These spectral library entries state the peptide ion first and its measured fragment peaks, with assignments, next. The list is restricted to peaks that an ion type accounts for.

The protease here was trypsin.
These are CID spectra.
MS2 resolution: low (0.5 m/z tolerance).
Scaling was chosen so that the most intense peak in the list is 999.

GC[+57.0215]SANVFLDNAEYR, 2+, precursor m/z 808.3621
[
467.07   90 y3
538.19   110 y4
571.24   70 b6-18
572.18   263 b6-17
589.20   234 b6
652.28   187 y5
719.25   226 b7-17
767.28   424 y6
768.34   95 y6 isotope
799.61   252 p-18^2
832.42   173 b8-17
849.37   75 b8
880.39   368 y7
964.48   124 b9
1027.46   999 y8
1028.48   319 y8 isotope
1126.68   190 y9
1240.63   100 y10
]
How sure: confident, 99%

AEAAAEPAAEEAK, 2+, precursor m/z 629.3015
[
201.10   200 b2
343.17   234 b4
529.43   250 y11^2
543.17   477 b6
593.92   294 y12^2
619.97   999 p-18^2
715.36   939 y7
844.43   368 y8
845.43   177 y8 isotope
915.47   694 y9
986.60   205 y10
]
How sure: confident, 99%

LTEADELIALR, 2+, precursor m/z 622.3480
[
359.17   367 y3
472.17   221 y4
515.46   132 y9^2
530.14   128 b5
585.50   214 y5
613.05   999 p-18^2
714.39   152 y6
772.35   109 b7
829.31   251 y7
885.37   204 b8
900.48   267 y8
956.45   115 b9
1029.52   330 y9
1030.48   113 y9 isotope
1069.45   127 b10
]
How sure: confident, 99%